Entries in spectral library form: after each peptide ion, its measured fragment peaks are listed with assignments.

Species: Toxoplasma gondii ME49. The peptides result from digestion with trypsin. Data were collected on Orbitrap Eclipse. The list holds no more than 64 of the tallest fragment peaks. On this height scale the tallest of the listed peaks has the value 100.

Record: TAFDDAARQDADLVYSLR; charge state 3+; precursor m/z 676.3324
{1388.030, 5}, {1277.550, 7} (b12), {1105.471, 8}, {963.472, 9} (y17^2), {936.522, 5} (y8)
{928.456, 100} (y16^2 iso1), {927.956, 76} (y16^2), {915.472, 5}, {914.456, 6}, {895.468, 6}
{894.481, 6}, {893.481, 5}, {865.488, 8} (y7), {854.419, 38} (y15^2), {846.431, 6}
{843.371, 6}, {797.408, 25} (y14^2 iso1), {796.907, 19} (y14^2), {772.329, 6}, {750.452, 17} (y6)
{739.392, 21} (y13^2), {724.370, 5}, {703.880, 8} (y12^2), {668.346, 5} (y11^2), {637.369, 12} (y5)
{538.297, 22} (y4), {378.126, 5}, {345.160, 7}, {288.205, 5} (y2), {185.127, 4}
{183.150, 6}, {181.522, 13}, {175.119, 6} (y1), {173.092, 17} (b2), {147.113, 4}
{145.097, 41} (a2), {136.076, 11} (immonium Y), {133.042, 5}, {129.102, 5}, {120.080, 31} (immonium F)
{110.071, 4}, {108.676, 3}
Estimated probability: 99%

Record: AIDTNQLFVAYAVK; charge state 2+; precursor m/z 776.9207
{1368.724, 50} (y12), {1351.687, 10} (y12-17), {1350.694, 9} (y12-18), {1253.698, 27} (y11), {1152.637, 32} (y10)
{1136.599, 10}, {1123.528, 9}, {1093.621, 13}, {1038.603, 33} (y9), {1022.604, 8}
{1021.584, 21} (y9-17), {1018.476, 18}, {970.150, 8}, {931.802, 11}, {910.540, 72} (y8)
{867.412, 10}, {849.122, 8}, {838.403, 10}, {837.473, 8}, {797.458, 100} (y7)
{724.382, 8}, {650.390, 41} (y6), {643.310, 11} (b6), {578.779, 8}, {572.275, 10}
{555.245, 12}, {551.321, 44} (y5), {480.283, 32} (y4), {459.182, 14} (internal DTNQ), {405.215, 8} (internal VAYA)
{401.203, 13} (b4), {356.194, 7} (internal NQL), {344.160, 7} (internal TNQ), {317.220, 25} (y3), {306.160, 11}
{300.156, 22} (b3), {246.182, 14} (y2), {243.108, 12} (internal NQ), {229.119, 15} (internal ID), {217.082, 14} (internal DT)
{216.097, 9} (internal TN), {199.071, 9} (internal DT-18), {198.086, 7} (internal TN-18), {185.128, 32} (b2), {175.087, 22}
{162.671, 6}, {160.084, 6}, {159.091, 8}, {157.133, 87} (a2), {147.113, 18} (y1)
{136.076, 12} (immonium Y), {130.085, 10} (y1-17), {129.102, 6} (y1-18), {120.081, 24} (immonium F), {110.071, 12}
{104.052, 7}, {95.852, 4}
Estimated probability: 99%

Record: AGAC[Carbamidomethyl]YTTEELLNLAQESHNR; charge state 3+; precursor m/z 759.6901
{1306.644, 30}, {1294.681, 22} (y11), {1277.674, 38} (y11-17), {1235.619, 53}, {1182.625, 30}
{1181.603, 43} (y10), {1138.563, 26}, {1068.516, 90} (y9), {1016.510, 20}, {1009.526, 33}
{959.461, 21} (y16^2), {954.476, 61} (y8), {880.480, 20}, {878.438, 39} (y15^2 iso1), {877.940, 30} (y15^2)
{869.424, 28} (y15-17^2), {841.394, 91} (y7), {781.409, 36}, {777.402, 29}, {770.359, 78} (y6)
{703.400, 22}, {702.418, 18}, {642.297, 38} (y5), {627.319, 18}, {618.313, 100}
{513.256, 35} (y4), {455.212, 22}, {421.197, 19} (y7^2), {360.138, 23} (b4), {355.156, 16}
{243.134, 18} (internal EL), {235.107, 17}, {215.139, 23} (internal EL-28), {213.159, 44}, {187.143, 16}
{185.164, 25}, {185.092, 17}, {181.520, 79}, {175.119, 25} (y1), {147.112, 16}
{136.075, 26} (immonium Y), {133.043, 35} (immonium C(cam)), {129.102, 74}, {129.065, 24} (b2), {120.081, 19}
{110.071, 16} (immonium H)
Estimated probability: 99%

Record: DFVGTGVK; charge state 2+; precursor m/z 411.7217
{694.395, 2}, {607.354, 3}, {560.340, 43} (y6), {545.274, 3}, {542.331, 4} (y6-18)
{494.273, 6}, {461.272, 37} (y5), {443.260, 5} (y5-18), {438.272, 9}, {430.303, 2}
{414.234, 3}, {404.250, 7} (y4), {402.728, 6}, {396.224, 3}, {393.224, 3}
{386.240, 9} (y4-18), {368.230, 4}, {341.219, 7}, {317.219, 6}, {315.167, 10} (internal VGTG)
{305.163, 2}, {303.203, 10} (y3), {297.156, 4}, {287.171, 11}, {272.161, 3} (y6-17^2)
{269.161, 5}, {263.102, 16} (b2), {258.145, 2} (internal VGT), {249.160, 2}, {246.181, 4} (y2)
{245.091, 3} (b2-18), {244.166, 5}, {235.108, 100} (a2), {221.636, 2}, {219.149, 2}
{218.081, 3}, {217.097, 8}, {216.098, 3} (internal GTG), {198.087, 8} (internal GTG-18), {190.086, 3}
{175.119, 7}, {175.086, 12}, {173.128, 3}, {172.076, 3}, {170.059, 2}
{159.076, 3} (internal GT), {147.113, 22} (y1), {143.118, 3}, {136.075, 11}, {131.081, 3} (internal GT-28)
{130.086, 10} (y1-17), {130.065, 5}, {129.102, 17} (y1-18), {126.055, 2}, {120.081, 32} (immonium F)
{110.071, 5}, {101.071, 3}, {88.039, 3} (a1), {86.096, 28}, {84.081, 9} (immonium K-17)
{84.044, 5}, {83.060, 2}, {74.060, 3} (immonium T), {72.081, 14} (immonium V)
Estimated probability: 99%

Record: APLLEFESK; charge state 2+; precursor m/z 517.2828
{889.456, 9}, {865.466, 83} (y7), {829.409, 80}, {772.393, 13}, {752.383, 81} (y6)
{729.377, 9} (internal PLLEFE), {719.370, 35}, {718.368, 21}, {717.366, 11}, {701.346, 10}
{639.300, 31} (y5), {625.322, 23}, {621.293, 12} (y5-18), {591.313, 13}, {590.307, 12}
{589.308, 8}, {526.251, 29}, {510.258, 27} (y4), {508.253, 12}, {481.764, 54} (y8^2)
{458.297, 13}, {453.270, 10} (internal PLLE), {439.221, 9}, {363.182, 10}, {345.177, 13} (y3-18)
{312.619, 7}, {288.204, 23}, {282.181, 16} (b3), {262.118, 10}, {258.144, 9}
{240.134, 9}, {234.146, 29} (y2), {227.174, 8} (internal LL), {224.218, 7}, {211.144, 20} (internal PL)
{205.097, 21}, {199.181, 15} (internal LL-28), {197.770, 7}, {187.108, 9}, {184.072, 8}
{183.149, 40} (internal PL-28), {177.102, 100}, {175.118, 21}, {171.113, 7}, {169.097, 44} (b2)
{159.091, 12}, {154.049, 8}, {147.113, 29} (y1), {143.118, 15}, {141.102, 42} (a2)
{141.010, 7}, {136.075, 40}, {130.086, 13} (y1-17), {129.102, 31} (y1-18), {120.081, 93} (immonium F)
{110.071, 9}, {102.055, 7} (immonium E), {101.071, 14}, {86.096, 73} (immonium L/I), {84.080, 17} (immonium K-17)
{84.044, 18} (immonium E-18)
Estimated probability: 99%

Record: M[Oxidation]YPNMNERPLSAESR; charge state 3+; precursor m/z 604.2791
{1412.638, 2}, {1326.612, 2}, {1239.578, 7}, {1134.500, 2}, {1008.518, 3}
{932.461, 4}, {837.388, 18}, {832.399, 6} (y14^2), {819.380, 3}, {759.399, 7} (y7)
{750.865, 100} (y13^2), {742.350, 9} (y13-17^2), {741.859, 3} (y13-18^2), {702.339, 13} (y12^2), {693.820, 2} (y12-17^2)
{691.310, 3}, {690.340, 5}, {645.317, 6} (y11^2), {582.948, 5} (prec-64^3), {579.794, 2} (y10^2)
{577.263, 4}, {572.274, 2}, {505.241, 2}, {500.914, 4} (y13^3), {477.277, 4}
{283.111, 26} (a2), {276.064, 3}, {262.150, 9} (y2), {219.112, 13}, {212.103, 2} (internal PN)
{175.119, 3} (y1), {174.091, 3}, {147.113, 1}, {136.075, 2} (immonium Y), {129.102, 3}
{120.080, 2}, {115.714, 1}, {112.086, 1} (immonium R-17)
Estimated probability: 99%